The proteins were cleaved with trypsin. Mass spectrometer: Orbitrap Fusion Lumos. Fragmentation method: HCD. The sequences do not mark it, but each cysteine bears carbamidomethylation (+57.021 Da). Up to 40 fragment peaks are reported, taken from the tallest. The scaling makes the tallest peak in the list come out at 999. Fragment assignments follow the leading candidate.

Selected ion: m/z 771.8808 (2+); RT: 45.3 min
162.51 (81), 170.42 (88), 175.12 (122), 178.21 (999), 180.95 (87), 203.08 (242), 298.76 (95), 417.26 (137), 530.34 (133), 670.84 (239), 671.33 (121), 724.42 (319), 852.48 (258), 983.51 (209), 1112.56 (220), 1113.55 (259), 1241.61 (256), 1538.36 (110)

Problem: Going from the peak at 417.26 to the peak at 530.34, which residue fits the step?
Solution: The match is leucine or isoleucine (L/I): gap 113.08, residue mass 113.08.

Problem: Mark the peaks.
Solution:
724.42	y5
1113.55	y8 iso1
852.48	y6
1241.61	y9
203.08	b2
670.84	y10++
1112.56	y8
983.51	y7
417.26	y2
530.34	y3
175.12	y1

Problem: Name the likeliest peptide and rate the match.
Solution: AMVEEMQGHLK[GG]R
Match confidence: confident, 99%

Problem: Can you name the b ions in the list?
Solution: b2.

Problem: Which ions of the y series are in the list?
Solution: y1, y2, y3, y5, y6, y7, y8, y9 and y10.